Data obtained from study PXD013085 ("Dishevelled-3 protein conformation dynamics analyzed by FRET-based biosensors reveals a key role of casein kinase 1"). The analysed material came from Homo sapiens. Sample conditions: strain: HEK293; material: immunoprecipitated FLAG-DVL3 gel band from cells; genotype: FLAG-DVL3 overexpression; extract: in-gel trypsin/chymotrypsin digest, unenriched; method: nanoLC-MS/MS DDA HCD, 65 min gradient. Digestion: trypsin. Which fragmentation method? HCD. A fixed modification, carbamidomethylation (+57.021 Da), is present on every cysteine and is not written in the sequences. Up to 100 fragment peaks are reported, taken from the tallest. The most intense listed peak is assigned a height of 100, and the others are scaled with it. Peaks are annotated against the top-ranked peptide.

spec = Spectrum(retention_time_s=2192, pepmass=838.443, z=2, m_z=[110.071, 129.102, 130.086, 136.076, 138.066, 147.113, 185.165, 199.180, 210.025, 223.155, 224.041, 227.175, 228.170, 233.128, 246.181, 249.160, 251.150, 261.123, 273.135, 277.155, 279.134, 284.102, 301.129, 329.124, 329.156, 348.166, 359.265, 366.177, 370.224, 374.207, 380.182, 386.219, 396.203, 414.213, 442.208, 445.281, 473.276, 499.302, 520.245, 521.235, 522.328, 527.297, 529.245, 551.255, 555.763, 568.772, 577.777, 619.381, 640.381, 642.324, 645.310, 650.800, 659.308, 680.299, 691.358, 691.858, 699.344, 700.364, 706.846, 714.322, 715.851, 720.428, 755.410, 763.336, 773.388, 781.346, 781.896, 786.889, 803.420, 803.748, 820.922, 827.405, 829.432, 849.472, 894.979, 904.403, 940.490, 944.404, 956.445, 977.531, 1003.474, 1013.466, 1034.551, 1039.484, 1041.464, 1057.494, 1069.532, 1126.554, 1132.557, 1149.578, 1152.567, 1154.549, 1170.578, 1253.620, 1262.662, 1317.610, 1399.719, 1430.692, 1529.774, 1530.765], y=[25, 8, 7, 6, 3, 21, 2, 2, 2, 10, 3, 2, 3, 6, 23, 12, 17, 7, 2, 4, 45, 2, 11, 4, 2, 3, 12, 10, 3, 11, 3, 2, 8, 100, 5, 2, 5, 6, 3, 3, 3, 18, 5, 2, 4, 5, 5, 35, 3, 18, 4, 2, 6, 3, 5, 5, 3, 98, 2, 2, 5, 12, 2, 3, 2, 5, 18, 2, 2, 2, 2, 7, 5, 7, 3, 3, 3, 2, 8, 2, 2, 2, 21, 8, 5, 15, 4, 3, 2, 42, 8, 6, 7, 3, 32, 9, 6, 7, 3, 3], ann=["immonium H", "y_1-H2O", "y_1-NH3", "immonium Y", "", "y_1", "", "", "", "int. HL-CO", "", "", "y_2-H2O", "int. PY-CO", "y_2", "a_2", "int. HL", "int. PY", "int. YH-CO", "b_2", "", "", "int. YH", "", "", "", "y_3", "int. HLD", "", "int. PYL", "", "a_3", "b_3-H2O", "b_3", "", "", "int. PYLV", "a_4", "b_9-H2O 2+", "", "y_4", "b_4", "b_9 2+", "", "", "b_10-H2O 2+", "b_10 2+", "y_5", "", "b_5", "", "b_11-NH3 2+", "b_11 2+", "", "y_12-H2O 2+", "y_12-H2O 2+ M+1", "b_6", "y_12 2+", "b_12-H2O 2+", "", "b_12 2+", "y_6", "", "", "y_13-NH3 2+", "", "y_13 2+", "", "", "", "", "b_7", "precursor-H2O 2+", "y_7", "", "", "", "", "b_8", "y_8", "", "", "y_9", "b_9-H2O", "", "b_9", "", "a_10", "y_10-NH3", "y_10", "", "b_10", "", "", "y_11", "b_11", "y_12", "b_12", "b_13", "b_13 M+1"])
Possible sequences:
* IYHLDGQETPYLVK (confidence 0.90)
Mods: none
Molecular formula: C78H118N18O23
Matched intensity: 82%
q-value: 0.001
Species: Homo sapiens
Precursor neutral mass: 1674.871 Da
Order not shown by the fragments: none